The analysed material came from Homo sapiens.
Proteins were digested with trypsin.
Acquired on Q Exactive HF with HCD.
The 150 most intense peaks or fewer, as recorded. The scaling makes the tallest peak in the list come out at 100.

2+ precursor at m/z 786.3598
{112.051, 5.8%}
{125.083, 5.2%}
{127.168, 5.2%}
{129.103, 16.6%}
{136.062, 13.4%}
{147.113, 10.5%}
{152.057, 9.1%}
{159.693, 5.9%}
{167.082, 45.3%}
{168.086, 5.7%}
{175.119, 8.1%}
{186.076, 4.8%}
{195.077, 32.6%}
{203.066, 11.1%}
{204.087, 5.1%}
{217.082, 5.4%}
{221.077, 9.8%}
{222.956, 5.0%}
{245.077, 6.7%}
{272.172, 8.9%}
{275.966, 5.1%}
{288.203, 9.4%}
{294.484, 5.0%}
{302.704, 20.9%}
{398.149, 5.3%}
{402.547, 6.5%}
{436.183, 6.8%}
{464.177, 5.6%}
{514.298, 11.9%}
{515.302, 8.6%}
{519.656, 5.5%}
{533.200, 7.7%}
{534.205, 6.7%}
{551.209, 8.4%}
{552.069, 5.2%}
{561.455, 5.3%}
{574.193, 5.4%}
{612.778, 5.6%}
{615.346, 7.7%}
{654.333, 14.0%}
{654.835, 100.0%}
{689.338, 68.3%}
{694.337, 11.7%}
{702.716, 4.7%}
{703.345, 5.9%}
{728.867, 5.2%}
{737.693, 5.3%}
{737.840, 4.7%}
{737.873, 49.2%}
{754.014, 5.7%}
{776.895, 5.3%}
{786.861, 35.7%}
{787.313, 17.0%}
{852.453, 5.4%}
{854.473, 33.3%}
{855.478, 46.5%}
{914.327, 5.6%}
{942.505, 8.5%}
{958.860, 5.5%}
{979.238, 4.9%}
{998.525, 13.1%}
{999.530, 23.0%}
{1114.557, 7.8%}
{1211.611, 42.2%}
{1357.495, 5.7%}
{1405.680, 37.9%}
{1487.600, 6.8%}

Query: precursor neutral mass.
1570.705 Da = 2 × (m/z − 1.00728).

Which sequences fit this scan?
* PS(+79.97)PPDGSPAATPEIR, 0.99

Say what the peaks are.
mz,ion
175.119,y1
288.203,y2
514.298,y4
615.346,y5
854.473,y8
998.525,y10
654.333,y13++
574.193,b5
167.082,b2-H3PO4
168.086,b2-H3PO4 13C

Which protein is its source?
Myc box-dependent-interacting protein 1 (BIN1, O00499), residues 297 to 311.